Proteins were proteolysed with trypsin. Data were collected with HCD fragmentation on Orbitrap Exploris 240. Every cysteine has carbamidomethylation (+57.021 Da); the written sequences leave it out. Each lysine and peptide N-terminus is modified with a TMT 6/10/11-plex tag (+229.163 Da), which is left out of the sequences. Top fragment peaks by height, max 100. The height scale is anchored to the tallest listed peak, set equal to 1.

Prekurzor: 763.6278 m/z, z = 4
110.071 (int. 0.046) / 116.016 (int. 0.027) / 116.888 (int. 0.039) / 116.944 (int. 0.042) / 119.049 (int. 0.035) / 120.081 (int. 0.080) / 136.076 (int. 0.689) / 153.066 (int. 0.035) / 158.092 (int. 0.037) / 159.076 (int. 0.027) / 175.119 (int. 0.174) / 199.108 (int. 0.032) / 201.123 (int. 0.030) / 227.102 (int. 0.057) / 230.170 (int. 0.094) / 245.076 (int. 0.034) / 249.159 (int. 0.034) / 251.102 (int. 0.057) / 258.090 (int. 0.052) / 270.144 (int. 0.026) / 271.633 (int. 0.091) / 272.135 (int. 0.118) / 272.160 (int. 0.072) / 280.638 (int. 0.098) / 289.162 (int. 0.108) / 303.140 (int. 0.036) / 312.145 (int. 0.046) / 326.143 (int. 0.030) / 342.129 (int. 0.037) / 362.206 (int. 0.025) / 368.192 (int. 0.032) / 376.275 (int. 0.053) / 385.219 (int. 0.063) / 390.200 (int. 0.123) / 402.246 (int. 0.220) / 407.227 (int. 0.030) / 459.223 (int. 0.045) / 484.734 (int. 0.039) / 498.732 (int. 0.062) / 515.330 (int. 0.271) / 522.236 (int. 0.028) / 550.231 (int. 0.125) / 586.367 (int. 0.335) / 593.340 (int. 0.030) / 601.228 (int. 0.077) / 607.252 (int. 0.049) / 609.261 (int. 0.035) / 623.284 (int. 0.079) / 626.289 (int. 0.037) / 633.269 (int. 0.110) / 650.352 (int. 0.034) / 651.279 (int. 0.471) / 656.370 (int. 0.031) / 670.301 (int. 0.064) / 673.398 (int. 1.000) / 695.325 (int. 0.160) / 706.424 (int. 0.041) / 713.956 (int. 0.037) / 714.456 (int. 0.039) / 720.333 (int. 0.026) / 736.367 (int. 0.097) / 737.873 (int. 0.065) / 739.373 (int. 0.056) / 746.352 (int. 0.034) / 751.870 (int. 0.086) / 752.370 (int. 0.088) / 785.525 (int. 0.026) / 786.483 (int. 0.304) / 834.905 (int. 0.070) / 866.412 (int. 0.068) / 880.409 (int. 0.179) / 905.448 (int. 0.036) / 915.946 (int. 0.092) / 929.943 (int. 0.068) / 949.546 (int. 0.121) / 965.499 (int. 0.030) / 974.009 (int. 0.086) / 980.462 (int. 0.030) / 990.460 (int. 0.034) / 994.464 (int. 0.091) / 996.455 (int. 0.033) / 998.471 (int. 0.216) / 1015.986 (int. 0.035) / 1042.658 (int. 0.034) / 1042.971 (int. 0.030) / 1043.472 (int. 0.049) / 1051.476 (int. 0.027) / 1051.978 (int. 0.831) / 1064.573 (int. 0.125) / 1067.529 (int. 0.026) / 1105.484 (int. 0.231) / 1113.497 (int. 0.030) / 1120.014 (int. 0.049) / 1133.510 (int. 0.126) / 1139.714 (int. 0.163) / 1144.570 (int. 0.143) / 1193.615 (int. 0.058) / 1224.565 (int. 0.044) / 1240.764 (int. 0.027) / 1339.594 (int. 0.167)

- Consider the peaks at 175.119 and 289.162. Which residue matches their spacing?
  Delta = 114.043; match: asparagine (N) (residue mass 114.043).

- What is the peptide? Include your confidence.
  CCTLPEDQRLPCVEDYLSAILNR
Conf.: confident
Close rivals: none found

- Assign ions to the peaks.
  175.119 = y1 +R, 289.162 = y2 +N, 402.246 = y3 +L, 515.330 = y4 +I, 586.367 = y5 +A, 673.398 = y6 +S, 786.483 = y7 +L, 949.546 = y8 +Y, 1064.573 = y9 +D, 1193.615 = y10 +E, 974.009 = y16^2, 1144.570 = y19^2 +PED, 390.200 = b1 +C, 550.231 = b2 +C, 651.279 = b3 +T, 990.460 = b6 +LPE, 1105.484 = b7 +D, 695.325 = b9^2 +QR, 751.870 = b10^2 +L, 880.409 = b12^2 +PC, 929.943 = b13^2 +V, 994.464 = b14^2 +E, 1051.978 = b15^2 +D, 1133.510 = b16^2 +Y, 158.092 = y1-17, 272.135 = y2-17, 385.219 = y3-17, 656.370 = y6-17, 965.499 = y16-17^2, 633.269 = b3-18, 746.352 = b4-18, 1042.971 = b15-18^2, 1043.472 = b15-17^2, 1224.565 = b18-18^2, 362.206 = a1, 522.236 = a2, 623.284 = a3, 159.076 = int. SA, 199.108 = int. PE-28, 201.123 = int. LS, 227.102 = int. PE, 245.076 = int. ED, 258.090 = int. PC, 272.160 = int. LSA, 342.129 = int. PED, 601.228 = int. PCVED, 626.289 = int. PEDQR, 739.373 = int. PEDQRL, 136.076 = imm. Y, 230.170 = intact tag, 752.370 = b10^2 M+1

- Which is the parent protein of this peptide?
  Albumin (Alb, P07724), residues 461 to 483.

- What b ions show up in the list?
  b1, b2, b3, b6, b7, b9, b10, b12, b13, b14, b15 and b16.

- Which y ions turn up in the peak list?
  y1, y2, y3, y4, y5, y6, y7, y8, y9, y10, y16 and y19.

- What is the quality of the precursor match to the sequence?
  Error in ppm: -0.2 (calculated m/z 763.6279).